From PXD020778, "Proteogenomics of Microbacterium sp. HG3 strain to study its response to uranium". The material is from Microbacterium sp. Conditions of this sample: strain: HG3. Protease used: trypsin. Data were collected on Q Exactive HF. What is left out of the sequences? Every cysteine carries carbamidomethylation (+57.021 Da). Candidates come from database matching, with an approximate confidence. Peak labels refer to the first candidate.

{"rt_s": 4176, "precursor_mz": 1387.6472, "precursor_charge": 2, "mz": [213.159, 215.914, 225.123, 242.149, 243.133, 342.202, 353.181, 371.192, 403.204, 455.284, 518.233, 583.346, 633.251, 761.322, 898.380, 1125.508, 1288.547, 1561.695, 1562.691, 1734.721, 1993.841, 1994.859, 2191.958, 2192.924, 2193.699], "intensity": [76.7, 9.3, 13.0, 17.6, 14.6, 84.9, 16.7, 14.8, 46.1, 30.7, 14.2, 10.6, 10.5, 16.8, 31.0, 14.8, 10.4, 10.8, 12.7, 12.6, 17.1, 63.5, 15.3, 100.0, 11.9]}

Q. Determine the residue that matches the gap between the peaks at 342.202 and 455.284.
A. The two peaks differ by 113.082; this matches leucine or isoleucine (L/I), residue mass 113.084.

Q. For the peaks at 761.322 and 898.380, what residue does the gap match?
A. The peaks are 137.058 apart, matching histidine (H) with residue mass 137.059.

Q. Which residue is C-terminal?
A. Arginine (R).

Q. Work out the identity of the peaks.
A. {"403.204": "y3", "518.233": "y4", "633.251": "y5", "761.322": "y6", "898.380": "y7", "1125.508": "y9", "1288.547": "y10", "1561.695": "y12", "1993.841": "y16", "2191.958": "y18", "213.159": "b2", "342.202": "b3", "455.284": "b4", "583.346": "b5", "225.123": "internal IE-H2O", "242.149": "internal LQ", "243.133": "internal IE", "353.181": "internal ELQ-H2O", "371.192": "internal ELQ", "1562.691": "y12+i"}

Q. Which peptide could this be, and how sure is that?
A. VIELQPTPYGDCLYNLHQDDNNR
Posterior probability: 0.99

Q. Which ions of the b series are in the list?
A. b2, b3, b4 and b5.

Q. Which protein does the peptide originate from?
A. Uncharacterized protein (NMQ05_08205, A0ACD4BA74, Microbacterium maritypicum), residues 101 to 123; it is shared, with other genes numbering 1.

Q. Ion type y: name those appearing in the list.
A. y3, y4, y5, y6, y7, y9, y10, y12, y16 and y18.

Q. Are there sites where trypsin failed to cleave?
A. Zero.